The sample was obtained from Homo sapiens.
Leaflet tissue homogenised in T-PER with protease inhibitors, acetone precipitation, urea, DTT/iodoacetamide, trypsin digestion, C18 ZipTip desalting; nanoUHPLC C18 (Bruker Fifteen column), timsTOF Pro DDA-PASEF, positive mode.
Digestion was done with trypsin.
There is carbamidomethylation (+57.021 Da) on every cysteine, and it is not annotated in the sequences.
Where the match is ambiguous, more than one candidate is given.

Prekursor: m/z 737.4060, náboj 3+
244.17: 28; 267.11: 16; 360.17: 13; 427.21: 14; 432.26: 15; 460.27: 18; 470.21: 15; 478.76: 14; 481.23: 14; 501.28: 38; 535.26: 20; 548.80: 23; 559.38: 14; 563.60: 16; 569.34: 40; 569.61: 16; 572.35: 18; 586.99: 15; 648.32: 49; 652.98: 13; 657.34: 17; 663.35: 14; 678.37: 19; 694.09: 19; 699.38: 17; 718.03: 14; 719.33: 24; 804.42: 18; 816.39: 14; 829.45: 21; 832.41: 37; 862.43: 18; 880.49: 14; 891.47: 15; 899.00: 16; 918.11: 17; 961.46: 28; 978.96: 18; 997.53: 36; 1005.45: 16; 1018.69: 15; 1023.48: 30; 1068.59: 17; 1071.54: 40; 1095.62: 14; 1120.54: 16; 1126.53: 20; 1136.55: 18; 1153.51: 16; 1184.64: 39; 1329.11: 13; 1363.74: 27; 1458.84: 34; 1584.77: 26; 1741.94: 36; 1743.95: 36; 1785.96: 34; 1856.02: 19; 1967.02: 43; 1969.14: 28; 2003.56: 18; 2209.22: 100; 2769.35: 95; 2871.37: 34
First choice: GGGALLGDRWILTAAHTLYPK (confidence 70%); alternatively GGGALLGDRWILTAAHTIYPK (confidence 15%)
Assignments, taking the likeliest candidate: y2 = 244.17; y7 = 829.45; y9 2+ = 501.28; y15 = 1741.94; b11 2+ = 548.80; b19 = 1967.02; y20-NH3 2+ = 1068.59; b14-H2O = 1363.74; b18-H2O = 1785.96